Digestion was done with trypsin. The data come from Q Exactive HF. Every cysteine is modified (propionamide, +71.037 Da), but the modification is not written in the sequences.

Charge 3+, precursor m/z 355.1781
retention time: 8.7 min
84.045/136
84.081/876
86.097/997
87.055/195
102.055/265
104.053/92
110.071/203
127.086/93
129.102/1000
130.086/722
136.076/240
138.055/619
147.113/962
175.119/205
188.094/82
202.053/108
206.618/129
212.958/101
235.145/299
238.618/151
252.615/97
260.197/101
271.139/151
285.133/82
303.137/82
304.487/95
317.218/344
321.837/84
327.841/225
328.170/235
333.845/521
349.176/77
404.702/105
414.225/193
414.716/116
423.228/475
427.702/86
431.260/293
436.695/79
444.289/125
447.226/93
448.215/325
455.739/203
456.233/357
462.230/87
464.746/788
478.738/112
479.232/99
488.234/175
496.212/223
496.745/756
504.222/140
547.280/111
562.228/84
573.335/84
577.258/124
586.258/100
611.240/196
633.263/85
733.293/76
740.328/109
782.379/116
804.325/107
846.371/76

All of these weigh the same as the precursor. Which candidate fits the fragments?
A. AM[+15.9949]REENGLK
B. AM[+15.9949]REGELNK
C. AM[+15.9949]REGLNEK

A - AM[+15.9949]REENGLK. b and y ions matched: 11 for A, 6 for B and 6 for C.

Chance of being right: 0.99
Fragment matches: 84.045 (imm. E-H2O) | 84.081 (imm. K-NH3) | 86.097 (imm. L/I) | 87.055 (imm. N) | 102.055 (imm. E) | 104.053 (imm. M) | 129.102 (y1-H2O) | 130.086 (y1-NH3) | 147.113 (y1) | 188.094 (b3²⁺) | 252.615 (b4²⁺) | 260.197 (y2) | 317.218 (y3) | 333.845 (precursor-CH4SO³⁺) | 349.176 (precursor-H2O³⁺) | 414.225 (y7-H2O²⁺) | 414.716 (y7-NH3²⁺) | 423.228 (y7²⁺) | 431.260 (y4) | 464.746 (y8-CH4SO²⁺) | 488.234 (y8-NH3²⁺) | 496.745 (y8²⁺) | 504.222 (b4) | 562.228 (internal-M[+15.9949]REE) | 633.263 (b5) | 740.328 (b7-CH4SO) | 804.325 (b7)